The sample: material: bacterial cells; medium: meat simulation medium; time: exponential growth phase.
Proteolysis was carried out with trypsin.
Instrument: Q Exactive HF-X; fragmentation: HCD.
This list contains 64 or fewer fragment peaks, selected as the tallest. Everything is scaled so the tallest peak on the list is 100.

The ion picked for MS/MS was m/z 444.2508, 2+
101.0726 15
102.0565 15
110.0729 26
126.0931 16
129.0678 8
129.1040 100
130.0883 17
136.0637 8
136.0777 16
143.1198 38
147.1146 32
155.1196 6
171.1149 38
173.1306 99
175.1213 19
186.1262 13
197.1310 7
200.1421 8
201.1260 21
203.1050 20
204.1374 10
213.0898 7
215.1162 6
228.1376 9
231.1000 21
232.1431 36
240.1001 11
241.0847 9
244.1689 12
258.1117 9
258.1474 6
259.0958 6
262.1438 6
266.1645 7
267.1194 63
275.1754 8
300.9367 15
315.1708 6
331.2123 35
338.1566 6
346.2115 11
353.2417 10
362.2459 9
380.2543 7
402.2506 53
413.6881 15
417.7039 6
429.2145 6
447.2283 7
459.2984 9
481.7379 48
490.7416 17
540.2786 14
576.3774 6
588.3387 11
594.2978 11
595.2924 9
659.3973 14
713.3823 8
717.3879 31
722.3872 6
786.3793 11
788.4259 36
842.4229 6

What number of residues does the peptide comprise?
8 residues in total.

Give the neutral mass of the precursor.
Subtract 1.00728 from the m/z and multiply the result by 2: 886.487 Da.

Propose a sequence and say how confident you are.
VAEELAQK [firm]

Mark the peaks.
imm(Q): 101.0726
imm(E): 102.0565
y1-H2O: 129.1040
y1-NH3: 130.0883
a2: 143.1198
y1: 147.1146
b2: 171.1149
y2-NH3: 258.1474
y2: 275.1754
y3: 346.2115
y4: 459.2984
y5: 588.3387
y6: 717.3879
y7: 788.4259

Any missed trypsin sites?
The peptide contains none.

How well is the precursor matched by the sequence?
The m/z should be 444.2453 in theory, so the error is +12.4 ppm.